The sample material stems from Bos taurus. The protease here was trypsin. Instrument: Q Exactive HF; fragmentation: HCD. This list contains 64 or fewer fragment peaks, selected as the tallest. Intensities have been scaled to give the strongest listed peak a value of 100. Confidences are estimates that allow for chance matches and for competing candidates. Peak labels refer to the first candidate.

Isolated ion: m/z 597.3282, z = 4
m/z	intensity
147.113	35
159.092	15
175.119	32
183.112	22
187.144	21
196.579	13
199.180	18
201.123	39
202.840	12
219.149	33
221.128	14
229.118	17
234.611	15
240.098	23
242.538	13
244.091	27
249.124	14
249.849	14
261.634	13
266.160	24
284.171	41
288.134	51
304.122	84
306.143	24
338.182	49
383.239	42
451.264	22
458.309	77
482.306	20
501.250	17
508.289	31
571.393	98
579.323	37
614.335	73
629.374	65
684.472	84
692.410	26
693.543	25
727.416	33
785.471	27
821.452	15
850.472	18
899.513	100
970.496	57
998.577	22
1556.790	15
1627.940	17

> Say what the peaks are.
y1+ +K at 147.113, y2+ +H at 284.171, y3+ +V at 383.239, y4+ +V at 482.306, y5+ +F at 629.374, y7+ +GV at 785.471, y8+ +N at 899.513, y9+ +V at 998.577, b2+ +IS at 201.123, b3+ +H at 338.182, b4+ +L at 451.264, b5+ +Y at 614.335, b6+ +L at 727.416, b8+ +QD at 970.496, y2-H2O+ at 266.160, y15-H2O++ at 821.452, b2-H2O+ at 183.112, internal TF-CO at 221.128, internal DL at 229.118, internal QD at 244.091, internal TF at 249.124, internal GTF-H2O at 288.134, internal GTF at 306.143

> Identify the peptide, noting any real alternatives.
ISHLYLQDLGTFVNGVFVVHK (0.99)

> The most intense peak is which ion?
The m/z 899.513 peak is y8+, meaning the last 8 residues (NGVFVVHK), charge 1+.

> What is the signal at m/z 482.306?
m/z 482.306, ion y4+, the last 4 residues (VVHK), charge 1+.

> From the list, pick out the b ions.
b2, b3, b4, b5, b6 and b8.

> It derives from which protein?
Uncharacterized protein (IFI16, A0A3Q1MUY5), residues 371 to 391.